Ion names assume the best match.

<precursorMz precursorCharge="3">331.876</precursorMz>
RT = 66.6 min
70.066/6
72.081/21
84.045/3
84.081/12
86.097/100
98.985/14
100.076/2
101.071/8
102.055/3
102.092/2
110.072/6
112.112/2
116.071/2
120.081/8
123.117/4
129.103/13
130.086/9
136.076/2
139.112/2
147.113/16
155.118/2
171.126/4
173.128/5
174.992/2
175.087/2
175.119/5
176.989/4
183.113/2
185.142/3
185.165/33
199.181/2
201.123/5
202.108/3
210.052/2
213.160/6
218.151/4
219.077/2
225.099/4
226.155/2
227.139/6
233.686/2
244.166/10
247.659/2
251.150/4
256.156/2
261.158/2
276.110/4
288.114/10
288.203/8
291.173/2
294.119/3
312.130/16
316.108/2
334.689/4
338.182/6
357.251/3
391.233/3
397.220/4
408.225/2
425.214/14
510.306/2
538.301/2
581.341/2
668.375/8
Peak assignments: 147.113: y1, 244.166: y2, 357.251: y3, 247.659: y4^2, 581.341: y5, 291.173: y5^2, 668.375: y6, 334.689: y6^2, 391.233: y7^2, 261.158: y7^3, 213.160: b2, 129.103: y1-H2O, 130.086: y1-NH3, 226.155: y2-H2O, 227.139: y2-NH3, 185.165: a2, 173.128: internal LS-CO, 183.113: internal LS-H2O, 201.123: internal LS, 225.099: internal SH, 251.150: internal HL, 294.119: internal SSH-H2O, 312.130: internal SSH, 338.182: internal SHL, 425.214: internal LSSH, 70.066: P immonium, 72.081: V immonium, 84.081: K-NH3 immonium, 86.097: L/I immonium, 110.072: H immonium
Leading candidate: LVLSSHLPK
Reliability: firm, 99%
Mods: none
Monoisotopic mass: 992.6019 Da
Share of listed intensity explained: 72%
Protein: Tyrosine protein-kinase src-1 (src-1, G5EE56)
Protein positions: 151-159
Protein's organism: Caenorhabditis elegans

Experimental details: The study covers Caenorhabditis elegans and Homo sapiens. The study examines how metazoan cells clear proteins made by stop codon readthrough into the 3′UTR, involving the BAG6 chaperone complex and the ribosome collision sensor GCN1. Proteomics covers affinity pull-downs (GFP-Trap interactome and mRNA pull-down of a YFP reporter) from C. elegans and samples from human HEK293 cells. Protease for the digest: trypsin. Mass spectrometer: Q Exactive HF. Fragmentation method: HCD.